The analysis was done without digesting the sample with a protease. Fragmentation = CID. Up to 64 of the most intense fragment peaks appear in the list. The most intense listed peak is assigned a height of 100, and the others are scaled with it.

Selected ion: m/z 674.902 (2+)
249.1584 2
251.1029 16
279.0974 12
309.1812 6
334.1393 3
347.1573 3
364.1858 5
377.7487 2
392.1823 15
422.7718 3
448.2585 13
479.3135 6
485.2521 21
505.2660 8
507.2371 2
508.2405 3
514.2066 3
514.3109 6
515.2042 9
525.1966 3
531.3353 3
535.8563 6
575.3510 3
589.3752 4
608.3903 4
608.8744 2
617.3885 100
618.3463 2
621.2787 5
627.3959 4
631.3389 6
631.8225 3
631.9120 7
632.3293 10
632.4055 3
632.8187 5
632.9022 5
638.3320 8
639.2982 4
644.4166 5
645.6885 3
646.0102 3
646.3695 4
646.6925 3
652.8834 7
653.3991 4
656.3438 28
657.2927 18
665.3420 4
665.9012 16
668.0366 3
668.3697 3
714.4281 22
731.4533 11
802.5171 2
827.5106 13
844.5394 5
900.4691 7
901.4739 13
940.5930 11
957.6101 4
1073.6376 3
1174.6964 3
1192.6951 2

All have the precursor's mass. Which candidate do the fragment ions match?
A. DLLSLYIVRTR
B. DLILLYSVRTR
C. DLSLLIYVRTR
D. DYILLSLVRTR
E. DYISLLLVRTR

Choice D, DYILLSLVRTR.

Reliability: 99%
Annotated peaks: {"a2": 251.1029, "b2": 279.0974, "a3": 364.1858, "b3": 392.1823, "y7²⁺": 422.7718, "y8²⁺": 479.3135, "b4": 505.2660, "y4-NH3": 514.3109, "y4": 531.3353, "y9²⁺": 535.8563, "y10-NH3²⁺": 608.8744, "y10²⁺": 617.3885, "b5": 618.3463, "y5-NH3": 627.3959, "y5": 644.4166, "precursor-H2O²⁺": 665.9012, "y6-NH3": 714.4281, "y6": 731.4533, "y7-NH3": 827.5106, "y7": 844.5394, "y8-NH3": 940.5930, "b9": 1073.6376}